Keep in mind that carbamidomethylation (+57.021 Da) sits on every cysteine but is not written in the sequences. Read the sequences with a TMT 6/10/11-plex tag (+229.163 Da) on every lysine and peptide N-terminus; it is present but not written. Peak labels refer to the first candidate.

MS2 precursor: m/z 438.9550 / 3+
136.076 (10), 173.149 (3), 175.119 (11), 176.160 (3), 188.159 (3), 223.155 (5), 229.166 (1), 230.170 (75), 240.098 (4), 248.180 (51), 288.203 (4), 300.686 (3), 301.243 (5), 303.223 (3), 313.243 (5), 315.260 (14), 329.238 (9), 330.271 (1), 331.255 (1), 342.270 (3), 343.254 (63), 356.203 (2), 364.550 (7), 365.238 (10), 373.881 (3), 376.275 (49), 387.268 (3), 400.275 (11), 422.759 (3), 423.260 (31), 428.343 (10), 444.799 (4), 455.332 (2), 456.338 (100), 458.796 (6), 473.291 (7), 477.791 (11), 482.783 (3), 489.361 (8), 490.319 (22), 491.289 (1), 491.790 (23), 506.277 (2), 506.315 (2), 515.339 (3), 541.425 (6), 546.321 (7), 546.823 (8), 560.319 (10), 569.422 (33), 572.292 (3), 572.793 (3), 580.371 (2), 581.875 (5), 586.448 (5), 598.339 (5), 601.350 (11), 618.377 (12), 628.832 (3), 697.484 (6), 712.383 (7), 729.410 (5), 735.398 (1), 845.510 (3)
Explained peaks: whole tag 230.17, a1 315.26, b1 343.25, y1 376.28, a2 428.34, b2 456.34, y2-NH3 473.29, y2 490.32, a3 541.43, b3 569.42, y3-NH3 601.35, y3 618.38, b4 697.48, y4-NH3 729.41
Candidates, best first:
- LLIQQNK (confidence 75%)
- LLLQQNK (confidence 25%)
Measured neutral mass: 1313.843 Da

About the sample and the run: The sample was sourced from Homo sapiens. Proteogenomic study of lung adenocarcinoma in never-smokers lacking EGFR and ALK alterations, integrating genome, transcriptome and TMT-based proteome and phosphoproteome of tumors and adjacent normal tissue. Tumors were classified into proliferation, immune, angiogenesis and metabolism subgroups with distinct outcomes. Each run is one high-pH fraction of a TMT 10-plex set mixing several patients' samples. Experimental condition: material: lung tissue; clinical group: never-smoker lung adenocarcinoma without EGFR or ALK alteration; extract: tryptic peptides, high-pH reversed-phase fraction, global proteome; fraction: 3. Protease used: trypsin. The fragmentation method was HCD, and the measurements were made on Q Exactive.